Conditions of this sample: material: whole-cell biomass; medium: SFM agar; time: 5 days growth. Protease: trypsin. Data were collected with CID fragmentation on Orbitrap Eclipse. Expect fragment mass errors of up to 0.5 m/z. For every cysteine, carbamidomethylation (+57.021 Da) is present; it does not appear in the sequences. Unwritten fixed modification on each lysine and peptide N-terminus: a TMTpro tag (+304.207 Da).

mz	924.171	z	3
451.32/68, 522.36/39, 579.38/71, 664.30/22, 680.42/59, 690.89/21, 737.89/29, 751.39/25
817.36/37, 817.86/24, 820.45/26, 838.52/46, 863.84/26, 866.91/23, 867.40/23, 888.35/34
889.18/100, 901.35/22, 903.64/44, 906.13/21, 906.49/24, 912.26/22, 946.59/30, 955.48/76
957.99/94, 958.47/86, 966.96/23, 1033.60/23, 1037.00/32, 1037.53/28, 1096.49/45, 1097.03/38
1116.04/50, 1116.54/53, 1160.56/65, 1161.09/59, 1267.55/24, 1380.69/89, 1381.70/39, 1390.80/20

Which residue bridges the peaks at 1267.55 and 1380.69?
It works out to 113.14, which fits leucine or isoleucine (L/I) (residue mass 113.08).

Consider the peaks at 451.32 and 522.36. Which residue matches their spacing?
Gap 71.04: alanine (A), residue mass 71.04.

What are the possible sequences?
{"DCFDIPSQLPGVVTVSATGAK": "99%"}

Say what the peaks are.
957.99 (b15-18^2); 1380.69 (b9); 955.48 (b5); 579.38 (y3); 451.32 (y1); 1160.56 (b20^2); 680.42 (y4); 1116.04 (b19-18^2); 838.52 (y6); 1381.70 (b9+i); 522.36 (y2); 1097.03 (b18^2); 817.36 (b12^2); 1037.00 (b17-18^2); 820.45 (y6-18); 751.39 (y5); 1267.55 (b8); 966.96 (b15^2); 866.91 (b13^2); 690.89 (b9^2); 1390.80 (y12)

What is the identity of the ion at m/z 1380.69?
m/z 1380.69, ion b9, the first 9 residues (DCFDIPSQL), charge 1+.

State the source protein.
Secreted subtilisin-like protease (KY5_1732, A0A291Q4P7), residues 369 to 389.

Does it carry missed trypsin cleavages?
Missed sites: 0.

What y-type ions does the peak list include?
y1, y2, y3, y4, y5, y6 and y12.